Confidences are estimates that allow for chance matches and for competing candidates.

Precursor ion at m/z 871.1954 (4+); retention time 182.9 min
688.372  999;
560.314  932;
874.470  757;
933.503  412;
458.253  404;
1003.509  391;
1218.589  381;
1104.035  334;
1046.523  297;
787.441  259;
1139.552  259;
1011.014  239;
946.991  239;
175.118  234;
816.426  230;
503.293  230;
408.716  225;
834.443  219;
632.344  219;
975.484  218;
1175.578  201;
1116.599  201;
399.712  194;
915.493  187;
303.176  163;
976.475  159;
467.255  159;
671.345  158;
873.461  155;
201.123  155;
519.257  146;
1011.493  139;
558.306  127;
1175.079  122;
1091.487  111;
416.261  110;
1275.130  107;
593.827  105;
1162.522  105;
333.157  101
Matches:
#1 (+57.02)-M(+15.99)KSVITTVVTAADAAGRFPSSSDLESVQGSIQR - 0.45
#2 M(+15.99)K(+57.02)SVITTVVTAADAAGRFPSSSDLESVQGSIQR - 0.30
#3 other - 0.25
The peaks do not settle the modification site.
Interpreted peaks for the first candidate:
688.372  999 <y6>;
560.314  932 <y5>;
874.470  757 <y8>;
933.503  412 <b8>;
458.253  404 <b8-H2O^2>;
1003.509  391 <y9>;
1218.589  381 <unassigned>;
1104.035  334 <y21^2>;
1046.523  297 <y20^2>;
787.441  259 <y7>;
1139.552  259 <y22^2>;
1011.014  239 <y19^2>;
946.991  239 <b18^2>;
175.118  234 <y1>;
816.426  230 <b7-H2O>;
503.293  230 <y4>;
408.716  225 <b7-H2O^2>;
834.443  219 <b7>;
632.344  219 <b5>;
975.484  218 <y18^2>;
1175.578  201 <y23^2 M+1>;
1116.599  201 <y10>;
399.712  194 <unassigned>;
915.493  187 <b8-H2O>;
303.176  163 <y2>;
976.475  159 <unassigned>;
467.255  159 <b8^2>;
671.345  158 <y6-NH3>;
873.461  155 <b17^2>;
201.123  155 <TV internal>;
519.257  146 <b4>;
1011.493  139 <unassigned>;
558.306  127 <b10-H2O^2>;
1175.079  122 <y23^2>;
1091.487  111 <unassigned>;
416.261  110 <y3>;
1275.130  107 <y25^2>;
593.827  105 <b11-H2O^2>;
1162.522  105 <unassigned>;
333.157  101 <b2>

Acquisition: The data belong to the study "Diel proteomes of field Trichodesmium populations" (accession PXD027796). Sample conditions: organism: Trichodesmium; material: colonies of mixed morphology; setting: open ocean surface, subtropical Atlantic; extract: SDS protein extract, tryptic digest. Proteolytic enzyme: trypsin. Instrument: Q Exactive HF.